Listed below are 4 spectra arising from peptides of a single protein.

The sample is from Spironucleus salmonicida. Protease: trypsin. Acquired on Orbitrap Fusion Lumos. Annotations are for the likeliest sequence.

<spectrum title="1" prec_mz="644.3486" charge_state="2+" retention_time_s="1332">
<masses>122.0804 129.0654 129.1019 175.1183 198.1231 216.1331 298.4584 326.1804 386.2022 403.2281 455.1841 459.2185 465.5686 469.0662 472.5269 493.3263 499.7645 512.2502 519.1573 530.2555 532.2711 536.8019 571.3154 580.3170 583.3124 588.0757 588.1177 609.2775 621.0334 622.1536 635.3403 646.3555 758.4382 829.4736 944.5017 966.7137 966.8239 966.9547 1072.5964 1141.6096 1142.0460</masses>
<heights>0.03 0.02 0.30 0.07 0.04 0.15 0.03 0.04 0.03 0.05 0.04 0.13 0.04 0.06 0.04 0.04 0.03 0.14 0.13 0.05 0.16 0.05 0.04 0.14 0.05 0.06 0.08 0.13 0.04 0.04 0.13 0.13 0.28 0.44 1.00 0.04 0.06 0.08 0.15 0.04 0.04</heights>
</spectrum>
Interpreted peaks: 129.0654 b_2, 175.1183 y_1, 198.1231 internal SK-H2O, 216.1331 internal SK, 326.1804 b_4-H2O, 386.2022 y_3-NH3, 403.2281 y_3, 459.2185 b_5, 512.2502 b_6-H2O, 530.2555 b_6, 532.2711 y_4, 536.8019 y_9^2, 571.3154 y_10-H2O^2, 580.3170 y_10^2, 635.3403 p-H2O^2, 758.4382 y_6, 829.4736 y_7, 944.5017 y_8, 1072.5964 y_9, 1141.6096 y_10-H2O
Peptide call: GASKDALLEVER
Est. probability: 0.99

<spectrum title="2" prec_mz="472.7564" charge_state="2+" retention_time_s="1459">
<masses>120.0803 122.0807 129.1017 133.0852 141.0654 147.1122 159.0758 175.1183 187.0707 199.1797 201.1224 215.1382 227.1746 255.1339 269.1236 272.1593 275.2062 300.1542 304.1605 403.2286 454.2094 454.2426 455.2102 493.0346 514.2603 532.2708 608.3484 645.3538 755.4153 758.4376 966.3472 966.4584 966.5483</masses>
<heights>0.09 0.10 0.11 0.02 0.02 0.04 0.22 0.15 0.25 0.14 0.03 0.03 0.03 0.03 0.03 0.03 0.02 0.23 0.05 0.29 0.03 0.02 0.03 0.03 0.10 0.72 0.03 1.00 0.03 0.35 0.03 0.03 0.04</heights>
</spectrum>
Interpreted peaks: 159.0758 a_2, 175.1183 y_1, 187.0707 b_2, 199.1797 internal LL-CO, 227.1746 internal LL, 272.1593 a_3, 300.1542 b_3, 304.1605 y_2, 403.2286 y_3, 514.2603 y_4-H2O, 532.2708 y_4, 645.3538 y_5, 758.4376 y_6
Peptide call: DALLEVER
Est. probability: 0.99

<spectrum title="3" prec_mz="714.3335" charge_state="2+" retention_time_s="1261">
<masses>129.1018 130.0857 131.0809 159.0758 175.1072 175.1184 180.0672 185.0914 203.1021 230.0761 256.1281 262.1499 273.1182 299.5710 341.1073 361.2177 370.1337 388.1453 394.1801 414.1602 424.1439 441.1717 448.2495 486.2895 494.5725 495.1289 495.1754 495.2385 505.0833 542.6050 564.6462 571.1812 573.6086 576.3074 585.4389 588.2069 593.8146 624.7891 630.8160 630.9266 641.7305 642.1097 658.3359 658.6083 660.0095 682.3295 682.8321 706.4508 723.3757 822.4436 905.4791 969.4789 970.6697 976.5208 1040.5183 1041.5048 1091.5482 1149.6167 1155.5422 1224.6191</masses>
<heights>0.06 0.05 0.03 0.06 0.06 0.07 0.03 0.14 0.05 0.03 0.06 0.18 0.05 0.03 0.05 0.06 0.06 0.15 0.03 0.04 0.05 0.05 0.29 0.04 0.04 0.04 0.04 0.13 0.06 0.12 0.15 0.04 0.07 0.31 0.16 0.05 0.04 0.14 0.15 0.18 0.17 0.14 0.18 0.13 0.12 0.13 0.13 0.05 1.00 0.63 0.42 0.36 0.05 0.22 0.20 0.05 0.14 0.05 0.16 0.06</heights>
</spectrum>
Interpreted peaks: 131.0809 a_2, 159.0758 b_2, 175.1184 y_1, 230.0761 internal ND, 262.1499 y_2, 273.1182 b_3, 361.2177 y_3, 370.1337 b_4-H2O, 388.1453 b_4, 394.1801 internal M(+15.99)VF, 441.1717 b_5-H2O, 448.2495 y_4, 576.3074 y_5, 588.2069 b_6-H2O, 682.3295 p-CH4SO^2, 682.8321 p-CH4SO^2+i, 723.3757 y_6, 822.4436 y_7, 905.4791 y_8-CH4SO, 969.4789 y_8, 976.5208 y_9-CH4SO, 1040.5183 y_9, 1091.5482 y_10-CH4SO, 1155.5422 y_10
Peptide call: TGNDAM(+15.99)VFQSVSR
Est. probability: 0.99

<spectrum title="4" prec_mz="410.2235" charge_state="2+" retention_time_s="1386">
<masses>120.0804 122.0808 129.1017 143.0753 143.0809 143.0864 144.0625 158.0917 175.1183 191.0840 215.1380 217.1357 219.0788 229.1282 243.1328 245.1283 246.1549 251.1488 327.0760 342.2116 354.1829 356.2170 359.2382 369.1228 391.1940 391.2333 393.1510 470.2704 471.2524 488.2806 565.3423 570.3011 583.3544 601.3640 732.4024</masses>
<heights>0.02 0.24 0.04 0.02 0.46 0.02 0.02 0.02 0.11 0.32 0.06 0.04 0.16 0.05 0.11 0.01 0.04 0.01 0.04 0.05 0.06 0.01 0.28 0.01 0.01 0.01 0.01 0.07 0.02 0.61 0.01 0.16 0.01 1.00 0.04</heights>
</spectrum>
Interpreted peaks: 158.0917 y_1-NH3, 175.1183 y_1, 191.0840 a_2, 215.1380 internal IE-CO, 217.1357 internal MI-CO, 219.0788 b_2, 229.1282 y_2-NH3, 243.1328 internal IE, 245.1283 internal MI, 246.1549 y_2, 342.2116 y_3-NH3, 356.2170 internal IEL, 359.2382 y_3, 470.2704 y_4-H2O, 471.2524 y_4-NH3, 488.2806 y_4, 583.3544 y_5-H2O, 601.3640 y_5, 732.4024 y_6
Peptide call: SMIELAR
Est. probability: 0.99

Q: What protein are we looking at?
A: T-complex protein 1 subunit gamma (SS50377_18870, V6LBA5).

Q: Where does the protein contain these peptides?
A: SMIELAR (77-83), GASKDALLEVER (374-385), DALLEVER (378-385), TGNDAMVFQSVSR (426-438).

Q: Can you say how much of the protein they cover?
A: They cover 32 of 526 residues (6%).